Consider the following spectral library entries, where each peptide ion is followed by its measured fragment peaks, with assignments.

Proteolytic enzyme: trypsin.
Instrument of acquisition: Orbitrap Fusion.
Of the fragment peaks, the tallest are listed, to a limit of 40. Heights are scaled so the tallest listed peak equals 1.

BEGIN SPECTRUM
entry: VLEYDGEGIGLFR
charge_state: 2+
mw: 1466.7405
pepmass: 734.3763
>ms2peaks
129.1020	0.208
136.0754	0.276 [Y immonium]
143.1173	0.084
147.1125	0.085
157.1334	0.101
159.0915	0.103
173.4278	1.000
175.1187	0.141 [y1]
185.1645	0.894 [a2]
187.1438	0.182
213.1595	0.609 [b2]
215.1389	0.343 [internal LE-CO]
243.1338	0.278 [internal LE]
247.1080	0.074
260.1395	0.093
265.1180	0.103
322.1869	0.141 [y2]
342.2031	0.287 [b3]
390.1308	0.095
492.2934	0.490 [y4]
645.3392	0.077
662.3989	0.484 [y6]
672.3336	0.096
694.3547	0.167
698.3629	0.100
698.7094	0.235
699.0401	0.101
791.4294	0.108
848.4619	0.661 [y8]
859.4933	0.074
863.3915	0.125
951.5156	0.075
963.4906	0.695 [y9]
1124.5371	0.093
1126.5510	0.709 [y10]
1150.5332	0.136
1237.5817	0.102 [y11-H2O]
1238.5865	0.108 [y11-H2O M+1]
1255.5941	0.684 [y11]
1284.6641	0.114
END SPECTRUM
Assignment confidence: 99%